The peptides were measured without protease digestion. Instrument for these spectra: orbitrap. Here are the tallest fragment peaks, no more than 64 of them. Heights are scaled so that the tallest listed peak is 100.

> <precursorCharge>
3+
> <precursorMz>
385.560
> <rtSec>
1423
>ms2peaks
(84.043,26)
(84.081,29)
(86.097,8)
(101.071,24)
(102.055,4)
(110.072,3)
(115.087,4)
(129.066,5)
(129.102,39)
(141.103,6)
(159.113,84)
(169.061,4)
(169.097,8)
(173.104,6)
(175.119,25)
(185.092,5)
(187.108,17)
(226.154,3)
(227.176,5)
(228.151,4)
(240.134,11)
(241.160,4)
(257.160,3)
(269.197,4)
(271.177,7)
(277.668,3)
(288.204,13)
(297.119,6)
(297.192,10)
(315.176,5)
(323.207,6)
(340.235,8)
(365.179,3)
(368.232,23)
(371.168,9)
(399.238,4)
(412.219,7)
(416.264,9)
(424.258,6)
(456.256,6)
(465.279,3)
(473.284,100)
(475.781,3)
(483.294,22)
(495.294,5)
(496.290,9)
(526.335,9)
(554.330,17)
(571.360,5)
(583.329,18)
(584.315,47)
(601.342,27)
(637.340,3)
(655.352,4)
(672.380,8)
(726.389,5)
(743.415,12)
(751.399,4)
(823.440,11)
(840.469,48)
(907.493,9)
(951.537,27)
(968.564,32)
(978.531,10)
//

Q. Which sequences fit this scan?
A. SVKPAAQGQLR [99%]

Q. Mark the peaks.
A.
175.12	y1
288.20	y2
416.26	y3
473.28	y4
601.34	y5
672.38	y6
743.42	y7
840.47	y8
968.56	y9
187.11	b2
483.29	b5
554.33	b6
277.67	b6++
271.18	y2-NH3
399.24	y3-NH3
456.26	y4-NH3
584.32	y5-NH3
655.35	y6-NH3
726.39	y7-NH3
823.44	y8-NH3
951.54	y9-NH3
169.10	b2-H2O
297.19	b3-H2O
465.28	b5-H2O
159.11	a2
526.34	a6
226.15	int. KP
240.13	int. PAA
368.23	int. KPAA
84.08	immonium K-NH3
86.10	immonium L/I
101.07	immonium Q

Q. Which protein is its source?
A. Melanin-concentrating hormone receptor 1 (MCHR1, Q99705), residues 325 to 335.

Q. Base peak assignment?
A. What appears at m/z 473.284 is y4, namely the last 4 residues (GQLR), charge 1+.

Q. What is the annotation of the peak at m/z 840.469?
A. The peak at m/z 840.469 belongs to y8, i.e. the last 8 residues (PAAQGQLR), charge 1+.

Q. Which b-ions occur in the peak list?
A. b2, b5 and b6.